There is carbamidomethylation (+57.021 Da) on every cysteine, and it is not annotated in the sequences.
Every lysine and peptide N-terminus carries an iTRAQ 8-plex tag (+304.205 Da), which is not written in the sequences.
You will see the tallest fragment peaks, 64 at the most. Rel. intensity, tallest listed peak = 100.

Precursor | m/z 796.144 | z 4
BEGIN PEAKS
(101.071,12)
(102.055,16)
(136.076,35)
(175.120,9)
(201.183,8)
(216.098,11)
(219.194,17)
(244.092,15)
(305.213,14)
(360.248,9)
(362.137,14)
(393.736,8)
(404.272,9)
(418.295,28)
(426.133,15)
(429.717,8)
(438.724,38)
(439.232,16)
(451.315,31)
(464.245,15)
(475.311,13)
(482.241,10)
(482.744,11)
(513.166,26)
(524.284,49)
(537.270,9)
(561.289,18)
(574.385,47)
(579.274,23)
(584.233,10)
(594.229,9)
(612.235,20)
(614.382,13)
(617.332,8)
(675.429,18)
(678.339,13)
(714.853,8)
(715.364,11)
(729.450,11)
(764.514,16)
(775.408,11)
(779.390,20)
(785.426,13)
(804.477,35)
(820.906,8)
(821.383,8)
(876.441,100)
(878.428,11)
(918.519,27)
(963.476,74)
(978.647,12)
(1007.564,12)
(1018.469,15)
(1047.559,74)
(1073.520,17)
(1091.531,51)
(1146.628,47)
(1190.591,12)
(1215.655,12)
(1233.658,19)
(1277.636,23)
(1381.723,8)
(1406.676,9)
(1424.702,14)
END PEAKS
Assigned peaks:
m/z 175.12: y1 +R
m/z 464.25: y4 +STT
m/z 579.27: y5 +D
m/z 678.34: y6 +V
m/z 779.39: y7 +T
m/z 876.44: y8 +P
m/z 438.72: y8++
m/z 963.48: y9 +S
m/z 482.24: y9++
m/z 1091.53: y10 +Q
m/z 1190.59: y11 +V
m/z 1277.64: y12 +S
m/z 1424.70: y13 +F
m/z 1018.47: y18++
m/z 418.30: b1 +L
m/z 475.31: b2 +G
m/z 574.39: b3 +V
m/z 675.43: b4 +T
m/z 804.48: b5 +E
m/z 918.52: b6 +N
m/z 1047.56: b7 +E
m/z 1146.63: b8 +V
m/z 1233.66: b9 +S
m/z 429.72: y8-H2O++
m/z 1073.52: y10-H2O
m/z 537.27: y10-H2O++
m/z 1406.68: y13-H2O
m/z 1215.66: b9-H2O
m/z 216.10: internal QS
m/z 244.09: internal EN
m/z 362.14: internal M(ox)DV
m/z 426.13: internal YM(ox)D
m/z 513.17: internal SYM(ox)D
m/z 101.07: imm. Q
m/z 102.06: imm. E
m/z 136.08: imm. Y
m/z 305.21: tag ion
m/z 482.74: y9++ iso1
Best hit: LGVTENEVSYM(ox)DVFSVQSPTVDSTTR
ID confidence: very strong
Modified residues: oxidation on M11
Chemical formula: C129[13C]7H217N34[15N]O50S
Explained intensity: 73%
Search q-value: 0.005
Taxon: Phaeodactylum tricornutum
Order taken from the database: Y10-V13, S23-T25

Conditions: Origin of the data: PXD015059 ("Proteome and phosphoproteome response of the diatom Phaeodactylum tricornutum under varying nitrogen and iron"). The analysed material came from Phaeodactylum tricornutum. Sample conditions: material: cells. The proteins were cleaved with trypsin. The data come from LTQ Orbitrap Velos.